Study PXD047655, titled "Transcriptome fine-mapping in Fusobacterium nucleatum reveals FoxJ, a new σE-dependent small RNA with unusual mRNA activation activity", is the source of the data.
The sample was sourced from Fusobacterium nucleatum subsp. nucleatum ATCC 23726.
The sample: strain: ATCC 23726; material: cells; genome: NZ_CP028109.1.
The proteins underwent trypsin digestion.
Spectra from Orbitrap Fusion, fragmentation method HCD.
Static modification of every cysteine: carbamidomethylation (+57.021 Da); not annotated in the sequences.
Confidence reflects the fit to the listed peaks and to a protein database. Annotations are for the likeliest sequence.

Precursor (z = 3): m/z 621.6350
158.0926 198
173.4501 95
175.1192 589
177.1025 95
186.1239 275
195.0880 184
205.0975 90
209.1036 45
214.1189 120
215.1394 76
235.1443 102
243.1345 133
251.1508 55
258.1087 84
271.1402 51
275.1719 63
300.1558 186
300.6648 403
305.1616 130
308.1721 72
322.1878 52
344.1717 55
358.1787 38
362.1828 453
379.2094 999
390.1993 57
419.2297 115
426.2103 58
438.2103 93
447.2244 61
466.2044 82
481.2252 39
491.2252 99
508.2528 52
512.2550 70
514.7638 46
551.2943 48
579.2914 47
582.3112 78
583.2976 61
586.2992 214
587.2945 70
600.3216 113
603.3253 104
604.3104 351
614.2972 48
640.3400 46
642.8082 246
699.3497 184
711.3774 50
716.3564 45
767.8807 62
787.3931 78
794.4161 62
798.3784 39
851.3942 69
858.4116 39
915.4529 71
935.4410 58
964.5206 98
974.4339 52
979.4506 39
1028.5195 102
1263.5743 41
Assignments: y1-NH3 158.0926 | y1 175.1192 | b3 258.1087 | y5++ 300.6648 | internal HLG 308.1721 | internal AHL 322.1878 | y6++ 358.1787 | internal AHLG 379.2094 | internal DGPR 426.2103 | a5 438.2103 | b5 466.2044 | a6 551.2943 | b6 579.2914 | y5-H2O 582.3112 | y5-NH3 583.2976 | y5 600.3216 | y10++ 614.2972 | y11++ 642.8082 | y12++ 699.3497 | y13++ 767.8807 | y8-NH3 974.4339 | b12 1263.5743
Interpretation: AGEAHLGHVFEDGPRDR (confidence 99%)
Mods: none
Error: +0.7 ppm
Intensity explained: 46%
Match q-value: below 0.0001
Taxon: Fusobacterium nucleatum